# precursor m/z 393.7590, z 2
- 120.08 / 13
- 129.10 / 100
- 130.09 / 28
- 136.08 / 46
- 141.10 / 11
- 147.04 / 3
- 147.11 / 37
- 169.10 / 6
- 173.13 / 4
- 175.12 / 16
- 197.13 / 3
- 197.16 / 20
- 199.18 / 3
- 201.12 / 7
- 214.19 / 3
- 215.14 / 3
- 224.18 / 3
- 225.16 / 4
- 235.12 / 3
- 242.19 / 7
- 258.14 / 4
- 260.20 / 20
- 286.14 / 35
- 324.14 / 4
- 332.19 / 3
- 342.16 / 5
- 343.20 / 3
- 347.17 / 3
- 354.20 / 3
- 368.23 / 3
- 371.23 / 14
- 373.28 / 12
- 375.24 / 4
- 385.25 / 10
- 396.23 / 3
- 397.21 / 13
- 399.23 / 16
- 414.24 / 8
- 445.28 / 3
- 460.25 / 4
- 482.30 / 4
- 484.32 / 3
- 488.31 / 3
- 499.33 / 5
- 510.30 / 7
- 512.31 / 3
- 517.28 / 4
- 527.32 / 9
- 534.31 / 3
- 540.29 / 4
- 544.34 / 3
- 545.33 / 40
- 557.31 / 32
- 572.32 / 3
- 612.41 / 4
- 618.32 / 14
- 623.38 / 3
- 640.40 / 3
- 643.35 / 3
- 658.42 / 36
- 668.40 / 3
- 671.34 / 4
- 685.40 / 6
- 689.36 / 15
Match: KIGDILK (confidence 0.70); KLGDLIK (confidence 0.25)
The sequence fits with Ile and with Leu.
Observed mass: 785.503 Da
Peak labels for the leading candidate:
| m/z | ion |
|---|---|
| 129.10 | y1-18 |
| 130.09 | y1-17 |
| 147.11 | y1 |
| 214.19 | a2 |
| 224.18 | b2-18 |
| 225.16 | b2-17 |
| 242.19 | b2 |
| 260.20 | y2 |
| 286.14 | int. IGD |
| 373.28 | y3 |
| 385.25 | precursor-17^2 |
| 396.23 | b4-18 |
| 397.21 | b4-17 |
| 399.23 | int. IGDI |
| 414.24 | b4 |
| 488.31 | y4 |
| 499.33 | a5 |
| 527.32 | b5 |
| 545.33 | y5 |
| 612.41 | a6 |
| 623.38 | b6-17 |
| 640.40 | b6 |
| 658.42 | y6 |

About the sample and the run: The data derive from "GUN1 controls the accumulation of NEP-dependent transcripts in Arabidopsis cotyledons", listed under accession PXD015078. The sample under study is from Arabidopsis thaliana. Soluble protein extracts from 6-day-old seedlings grown on plates with or without the plastid translation inhibitor lincomycin were analysed by DDA proteomics to find chloroplast transit peptide fragments. Wild type and gun1 mutants were compared; the runs here are wild type (Col-0) only. Soluble proteins from ground 6 DAS seedlings in HEPES buffer, short SDS-PAGE, in-gel trypsin digestion; nanoLC on a 40 cm C18 column, 60 min gradient, Q Exactive HF DDA (top 30). Proteins were proteolysed with trypsin.